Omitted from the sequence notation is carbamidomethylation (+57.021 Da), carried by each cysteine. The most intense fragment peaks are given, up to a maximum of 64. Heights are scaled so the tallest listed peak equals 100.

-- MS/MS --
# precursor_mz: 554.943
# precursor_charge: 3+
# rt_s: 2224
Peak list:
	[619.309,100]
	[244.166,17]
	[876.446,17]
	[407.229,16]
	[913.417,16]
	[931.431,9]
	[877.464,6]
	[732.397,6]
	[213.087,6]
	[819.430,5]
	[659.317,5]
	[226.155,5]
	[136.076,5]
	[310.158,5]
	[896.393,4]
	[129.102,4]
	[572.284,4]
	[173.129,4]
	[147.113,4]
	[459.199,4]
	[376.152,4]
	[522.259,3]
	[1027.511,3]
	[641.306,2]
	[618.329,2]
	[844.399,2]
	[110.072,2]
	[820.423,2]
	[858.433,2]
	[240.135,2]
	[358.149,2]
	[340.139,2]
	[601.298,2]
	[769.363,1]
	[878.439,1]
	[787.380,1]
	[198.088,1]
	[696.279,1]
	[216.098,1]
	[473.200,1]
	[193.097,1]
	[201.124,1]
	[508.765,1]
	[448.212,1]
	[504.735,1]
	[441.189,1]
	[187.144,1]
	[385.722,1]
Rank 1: GYHTLSQGSLPN[Deamidated]YPK - almost certain, 99%
Chemical formula: C75H111N19O24 | Calculated monoisotopic mass: 1661.8049 Da | Matched intensity: 89% | Backbone bonds with an ion: 12 of 14 | Protein: tRNA (cytosine(34)-C(5))-methyltransferase, mitochondrial (NSUN3, Q9H649) | Location: 73-87 | Species: Homo sapiens
Assigned peaks: 110.072 [imm(H)] | 129.102 [y1-H2O] | 136.076 [imm(Y)] | 147.113 [y1] | 173.129 [internal LS-CO] | 193.097 [a2] | 198.088 [internal SQ-H2O] | 201.124 [internal LS] | 213.087 [internal PN[Deamidated]] | 216.098 [internal SQ] | 226.155 [y2-H2O] | 244.166 [y2] | 310.158 [y5++] | 340.139 [b3-H2O] | 358.149 [b3] | 376.152 [internal PN[Deamidated]Y] | 407.229 [y3] | 441.189 [b4-H2O] | 459.199 [b4] | 522.259 [y4] | 572.284 [b5] | 619.309 [y5] | 641.306 [b6-H2O] | 659.317 [b6] | 732.397 [y6] | 769.363 [b7-H2O] | 787.380 [b7] | 819.430 [y7] | 844.399 [b8] | 858.433 [y8-H2O] | 876.446 [y8] | 913.417 [b9-H2O] | 931.431 [b9]

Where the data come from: Sample origin: Homo sapiens. The proteins were cleaved with trypsin. Fragmentation | HCD.